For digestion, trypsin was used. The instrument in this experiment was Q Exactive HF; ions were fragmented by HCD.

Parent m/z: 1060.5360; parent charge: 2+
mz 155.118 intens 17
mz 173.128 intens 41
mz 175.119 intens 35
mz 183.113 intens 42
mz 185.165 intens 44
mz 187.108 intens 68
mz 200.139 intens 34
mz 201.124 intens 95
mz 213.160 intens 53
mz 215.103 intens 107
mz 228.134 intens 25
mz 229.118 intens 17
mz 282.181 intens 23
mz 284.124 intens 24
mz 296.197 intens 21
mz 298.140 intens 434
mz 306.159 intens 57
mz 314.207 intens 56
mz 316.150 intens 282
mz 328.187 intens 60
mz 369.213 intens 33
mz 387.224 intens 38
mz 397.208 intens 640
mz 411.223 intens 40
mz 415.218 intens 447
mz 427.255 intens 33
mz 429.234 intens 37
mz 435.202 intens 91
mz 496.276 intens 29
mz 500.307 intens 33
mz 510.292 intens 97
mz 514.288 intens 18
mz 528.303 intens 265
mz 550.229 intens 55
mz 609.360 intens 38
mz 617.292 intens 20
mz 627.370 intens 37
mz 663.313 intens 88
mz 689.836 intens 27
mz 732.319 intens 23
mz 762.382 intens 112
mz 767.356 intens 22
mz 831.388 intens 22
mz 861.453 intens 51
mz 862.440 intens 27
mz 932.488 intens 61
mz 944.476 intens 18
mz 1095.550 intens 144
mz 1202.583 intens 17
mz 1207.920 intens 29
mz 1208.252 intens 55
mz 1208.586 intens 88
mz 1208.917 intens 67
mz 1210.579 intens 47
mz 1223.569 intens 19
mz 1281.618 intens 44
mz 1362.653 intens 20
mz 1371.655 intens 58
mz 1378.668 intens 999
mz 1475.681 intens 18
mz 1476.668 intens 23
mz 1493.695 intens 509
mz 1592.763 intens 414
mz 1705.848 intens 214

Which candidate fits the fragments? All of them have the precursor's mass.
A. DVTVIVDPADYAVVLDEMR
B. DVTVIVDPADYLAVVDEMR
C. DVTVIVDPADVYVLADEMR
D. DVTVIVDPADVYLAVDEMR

Option: A; peptide: DVTVIVDPADYAVVLDEMR. In terms of matched b and y ions, the counts are 21 for A, 18 for B, 17 for C and 17 for D.

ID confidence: 99%
Peak annotations:
y12	1378.668
b4-H2O	397.208
y13	1493.695
b4	415.218
b3-H2O	298.140
y14	1592.763
b3	316.150
b5	528.303
y15	1705.848
y9	1095.550
y6	762.382
b2	215.103
b5-H2O	510.292
int. VT	201.124
y3	435.202
y5	663.313
a2	187.108
y8	932.488
int. IVD	328.187
y2	306.159
int. TVI	314.207
y4	550.229
int. VI	213.160
y7	861.453
y10	1210.579
int. VI-CO	185.165
y11	1281.618
int. VT-H2O	183.113
int. VT-CO	173.128
b6-H2O	609.360
a4	387.224
b6	627.370
y1	175.119
a5	500.307
int. VIVD	427.255
y12²⁺	689.836
int. DPA	284.124
y13-NH3	1476.668
int. TVI-H2O	296.197
int. PADYAV	617.292
y13-H2O	1475.681
y17-H2O²⁺	944.476
int. LD	229.118